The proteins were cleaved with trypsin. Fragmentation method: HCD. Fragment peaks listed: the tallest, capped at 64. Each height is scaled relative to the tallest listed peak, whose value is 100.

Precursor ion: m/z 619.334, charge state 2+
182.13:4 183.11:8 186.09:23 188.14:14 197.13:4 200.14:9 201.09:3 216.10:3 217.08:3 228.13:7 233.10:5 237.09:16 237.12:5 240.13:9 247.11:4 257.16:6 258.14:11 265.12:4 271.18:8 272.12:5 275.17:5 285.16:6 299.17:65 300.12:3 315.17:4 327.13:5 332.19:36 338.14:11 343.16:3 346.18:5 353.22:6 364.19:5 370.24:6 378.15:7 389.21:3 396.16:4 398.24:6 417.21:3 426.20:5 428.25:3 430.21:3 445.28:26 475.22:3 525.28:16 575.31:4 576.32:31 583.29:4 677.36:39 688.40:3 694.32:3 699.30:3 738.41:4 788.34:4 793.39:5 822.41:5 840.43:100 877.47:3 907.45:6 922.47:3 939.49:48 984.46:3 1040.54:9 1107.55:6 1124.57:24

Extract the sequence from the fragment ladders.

The precursor, m/z 619.334 with charge state 2+, has neutral mass 1236.653 Da.

y ions: C-terminus first, starting mass water plus a proton (19.018):
y2 275.17: +256.15 = a gap, perhaps K + Q
y3 332.19: +57.02 = G
y4 445.28: +113.09 = L/I
y5 576.32: +131.04 = M
y6 677.36: +101.04 = T
y7 840.43: +163.07 = Y
y8 939.49: +99.06 = V
y10 1124.57: +185.08 = a gap, perhaps A + N, or G + Q
Remaining mass between the last y ion and MH+: 113.09 = L/I

b ions in order from the N-terminus, measured from a proton (1.007):
b(n) 299.17: +298.16 = a stretch that the mass alone does not identify
b(n) 398.24: +99.07 = V
b(n) 793.39: +395.15 = a stretch that the mass alone does not identify

What the steps support is L<185.08>VYTMLG<256.15>; they leave the rest open. Read L as L or I.

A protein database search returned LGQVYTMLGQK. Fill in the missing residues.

185.08 = GQ (calculated 185.080)
256.15 = QK (calculated 256.154)
Total: 1236.654 Da calculated, 1236.653 Da from the precursor.

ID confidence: 99%
Peaks accounted for:
840.43 → y7
299.17 → b3
939.49 → y8
677.36 → y6
332.19 → y3
576.32 → y5
445.28 → y4
1124.57 → y10
186.09 → int. GQ
525.28 → y9-H2O^2
258.14 → y2-NH3
200.14 → int. QV-CO
271.18 → a3
378.15 → int. YTM-H2O
228.13 → int. QV
398.24 → b4
370.24 → a4
285.16 → int. GQV
257.16 → y2-H2O
1107.55 → y10-NH3
793.39 → b7
822.41 → y7-H2O
237.12 → int. YT-CO
233.10 → int. TM
346.18 → int. TML
275.17 → y2
364.19 → int. VYT
315.17 → y3-NH3
396.16 → int. YTM
265.12 → int. YT
247.11 → int. YT-H2O
430.21 → int. MLGQ
922.47 → y8-NH3
428.25 → y4-NH3